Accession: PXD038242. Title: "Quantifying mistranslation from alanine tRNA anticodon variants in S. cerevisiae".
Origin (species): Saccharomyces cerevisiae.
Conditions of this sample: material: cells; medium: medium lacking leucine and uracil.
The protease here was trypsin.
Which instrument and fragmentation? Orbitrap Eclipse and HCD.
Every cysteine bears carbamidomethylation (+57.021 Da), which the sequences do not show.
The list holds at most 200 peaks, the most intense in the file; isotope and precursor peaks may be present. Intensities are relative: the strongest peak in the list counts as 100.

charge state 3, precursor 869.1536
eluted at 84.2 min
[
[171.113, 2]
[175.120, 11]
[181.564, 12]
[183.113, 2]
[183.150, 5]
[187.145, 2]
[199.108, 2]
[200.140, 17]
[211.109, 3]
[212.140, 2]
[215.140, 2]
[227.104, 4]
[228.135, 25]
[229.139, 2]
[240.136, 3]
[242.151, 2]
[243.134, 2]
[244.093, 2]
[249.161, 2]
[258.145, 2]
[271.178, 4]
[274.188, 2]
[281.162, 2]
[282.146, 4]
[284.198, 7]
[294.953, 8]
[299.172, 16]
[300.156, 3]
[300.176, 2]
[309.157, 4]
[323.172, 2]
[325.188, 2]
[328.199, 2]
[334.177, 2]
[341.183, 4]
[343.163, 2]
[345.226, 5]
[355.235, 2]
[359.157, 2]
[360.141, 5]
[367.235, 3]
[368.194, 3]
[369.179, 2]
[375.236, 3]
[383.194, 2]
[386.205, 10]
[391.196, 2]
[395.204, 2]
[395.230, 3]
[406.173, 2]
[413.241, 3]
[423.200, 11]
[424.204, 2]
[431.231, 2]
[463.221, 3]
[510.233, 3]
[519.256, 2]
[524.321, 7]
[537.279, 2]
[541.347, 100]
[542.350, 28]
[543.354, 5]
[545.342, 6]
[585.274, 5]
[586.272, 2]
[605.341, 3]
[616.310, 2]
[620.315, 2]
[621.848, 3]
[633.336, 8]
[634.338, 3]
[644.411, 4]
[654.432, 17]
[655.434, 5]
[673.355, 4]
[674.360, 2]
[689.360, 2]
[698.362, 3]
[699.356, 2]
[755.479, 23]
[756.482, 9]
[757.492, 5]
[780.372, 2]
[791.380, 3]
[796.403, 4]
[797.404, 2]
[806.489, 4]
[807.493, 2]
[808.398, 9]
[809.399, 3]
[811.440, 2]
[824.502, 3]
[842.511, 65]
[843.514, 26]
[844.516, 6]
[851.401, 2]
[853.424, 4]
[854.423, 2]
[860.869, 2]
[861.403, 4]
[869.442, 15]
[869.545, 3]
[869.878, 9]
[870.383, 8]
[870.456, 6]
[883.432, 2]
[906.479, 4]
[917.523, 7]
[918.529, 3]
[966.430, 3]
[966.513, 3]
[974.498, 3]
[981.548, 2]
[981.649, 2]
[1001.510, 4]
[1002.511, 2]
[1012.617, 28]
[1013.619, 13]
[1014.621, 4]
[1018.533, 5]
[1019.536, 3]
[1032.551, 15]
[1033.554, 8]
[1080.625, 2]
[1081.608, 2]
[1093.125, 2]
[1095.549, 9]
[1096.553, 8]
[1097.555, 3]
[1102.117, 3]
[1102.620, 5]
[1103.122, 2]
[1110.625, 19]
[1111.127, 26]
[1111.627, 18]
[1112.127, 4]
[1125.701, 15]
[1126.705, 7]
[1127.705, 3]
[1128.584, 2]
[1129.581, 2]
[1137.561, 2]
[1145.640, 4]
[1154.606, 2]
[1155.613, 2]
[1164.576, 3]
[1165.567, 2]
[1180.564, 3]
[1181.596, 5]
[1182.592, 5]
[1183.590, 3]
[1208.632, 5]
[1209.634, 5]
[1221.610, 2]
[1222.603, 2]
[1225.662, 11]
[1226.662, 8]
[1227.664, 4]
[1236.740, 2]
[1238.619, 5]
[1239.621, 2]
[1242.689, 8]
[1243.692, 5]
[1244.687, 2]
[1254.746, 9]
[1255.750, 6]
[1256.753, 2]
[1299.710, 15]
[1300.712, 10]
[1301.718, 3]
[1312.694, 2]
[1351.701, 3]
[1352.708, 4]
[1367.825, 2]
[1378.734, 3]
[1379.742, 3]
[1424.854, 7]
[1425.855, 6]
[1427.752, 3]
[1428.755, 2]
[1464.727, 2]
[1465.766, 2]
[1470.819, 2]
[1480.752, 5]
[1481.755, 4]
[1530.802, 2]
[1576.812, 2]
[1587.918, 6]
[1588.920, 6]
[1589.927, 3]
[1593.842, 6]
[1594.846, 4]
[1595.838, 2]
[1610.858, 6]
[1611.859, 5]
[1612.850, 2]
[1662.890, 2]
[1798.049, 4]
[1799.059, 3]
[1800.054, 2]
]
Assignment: NLASPPNNPIYGLELK[Acetyl]STIPVK[Acetyl]R
Reliability: 90%
Error: +4.4 ppm
Cleavages seen: 16 of 22
Precursor neutral mass: 2604.439 Da
Labelled peaks:
m/z 541.347: y4
m/z 842.511: y7
m/z 1012.617: y8
m/z 542.350: y4 M+1
m/z 1111.127: y19++ M+1
m/z 843.514: y7 M+1
m/z 228.135: b2
m/z 755.479: y6
m/z 1110.625: y19++
m/z 1111.627: y19++ M+2
m/z 654.432: y5
m/z 200.140: a2
m/z 299.172: b3
m/z 1125.701: y9
m/z 1013.619: y8 M+1
m/z 175.120: y1
m/z 423.200: int(PPNN)
m/z 386.205: b4
m/z 808.398: b8
m/z 756.482: y6 M+1
m/z 1254.746: y10
m/z 633.336: int(PPNNPI)
m/z 284.198: int(LK[Acetyl])
m/z 1126.705: y9 M+1
m/z 1424.854: y12
m/z 524.321: y4-NH3
m/z 1587.918: y13
m/z 1255.750: y10 M+1
m/z 1425.855: y12 M+1
m/z 844.516: y7 M+2
m/z 1588.920: y13 M+1
m/z 1593.842: b15
m/z 757.492: y6 M+2
m/z 543.354: y4 M+2
m/z 1181.596: b11
m/z 1238.619: b12
m/z 655.434: y5 M+1
m/z 1182.592: b11 M+1
m/z 1480.752: b14
m/z 345.226: y2
m/z 1102.620: y19-NH3++ M+1
m/z 1018.533: b10
m/z 282.146: b3-NH3
m/z 1112.127: y19++ M+3
m/z 309.157: int(PPN)
m/z 1798.049: y15
m/z 673.355: int(PIYGLE)
m/z 271.178: y4++
m/z 1481.755: b14 M+1
m/z 1014.621: y8 M+2
m/z 1352.708: b13 M+1
m/z 1145.640: y20-NH3++
m/z 1001.510: b10-NH3
m/z 1594.846: b15 M+1
m/z 809.399: b8 M+1
m/z 300.156: int(GLE)
m/z 367.235: int(PVK[Acetyl])
m/z 463.221: int(YGLE)
m/z 368.194: b4-H2O
m/z 1019.536: b10 M+1
m/z 395.230: int(ELK[Acetyl]-H2O)
m/z 413.241: int(ELK[Acetyl])
m/z 824.502: y7-H2O
m/z 240.136: int(K[Acetyl]S-H2O)
m/z 1799.059: y15 M+1
m/z 1351.701: b13
m/z 1164.576: b11-NH3
m/z 1183.590: b11 M+2
m/z 1127.705: y9 M+2
m/z 211.109: b2-NH3
m/z 1589.927: y13 M+2
m/z 1102.117: y19-NH3++
m/z 634.338: int(PPNNPI) M+1
m/z 300.176: b3 M+1
m/z 1239.621: b12 M+1
m/z 424.204: int(PPNN) M+1
m/z 328.199: y2-NH3
m/z 369.179: b4-NH3
m/z 229.139: b2 M+1
m/z 187.145: int(TI-CO)
m/z 281.162: b3-H2O
m/z 1256.753: y10 M+2
m/z 1236.740: y10-H2O
m/z 325.188: int(NPI)
m/z 215.140: int(TI)
m/z 1576.812: b15-NH3
m/z 1103.122: y19-NH3++ M+2
m/z 1595.838: b15 M+2
m/z 258.145: int(K[Acetyl]S)
m/z 1002.511: b10-NH3 M+1
m/z 171.113: int(GL)
m/z 243.134: int(LE)
m/z 334.177: int(IYG)
m/z 674.360: int(PIYGLE) M+1
m/z 431.231: int(PIYG)
m/z 1800.054: y15 M+2
m/z 1367.825: y11